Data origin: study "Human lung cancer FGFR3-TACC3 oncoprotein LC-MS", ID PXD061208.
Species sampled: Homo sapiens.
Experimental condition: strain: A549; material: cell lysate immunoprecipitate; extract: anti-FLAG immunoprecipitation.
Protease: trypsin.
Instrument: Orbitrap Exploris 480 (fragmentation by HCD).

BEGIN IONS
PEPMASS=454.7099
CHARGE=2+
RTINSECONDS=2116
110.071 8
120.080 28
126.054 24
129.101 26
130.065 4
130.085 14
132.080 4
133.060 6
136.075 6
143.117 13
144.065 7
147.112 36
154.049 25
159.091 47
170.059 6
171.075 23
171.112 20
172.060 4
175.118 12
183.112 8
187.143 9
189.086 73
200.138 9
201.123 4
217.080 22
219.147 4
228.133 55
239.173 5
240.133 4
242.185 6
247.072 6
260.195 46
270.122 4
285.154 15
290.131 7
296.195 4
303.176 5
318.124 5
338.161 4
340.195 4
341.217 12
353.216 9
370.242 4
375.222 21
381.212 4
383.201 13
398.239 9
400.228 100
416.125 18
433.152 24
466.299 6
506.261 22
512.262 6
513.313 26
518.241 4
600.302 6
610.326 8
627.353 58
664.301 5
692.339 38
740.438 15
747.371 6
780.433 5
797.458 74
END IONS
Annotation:
y1 +K	147.112
y2 +L	260.195
y3 +D	375.222
y4 +M	506.261
y5 +W	692.339
b2 +SE	217.080
y1-H2O	129.101
y1-NH3	130.085
y2-H2O	242.185
y5-NH3^2+	338.161
a2	189.086
WMD internal	433.152
Imm-W	159.091
Shortlist:
1. SEWMDLK, probability 0.98
Theoretical neutral mass: 907.4110 Da | Share of listed intensity explained: 34% | Bonds covered: 5 of 6 | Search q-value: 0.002 | Neutral mass: 907.405 Da | Residues the ladder does not order: S1-E2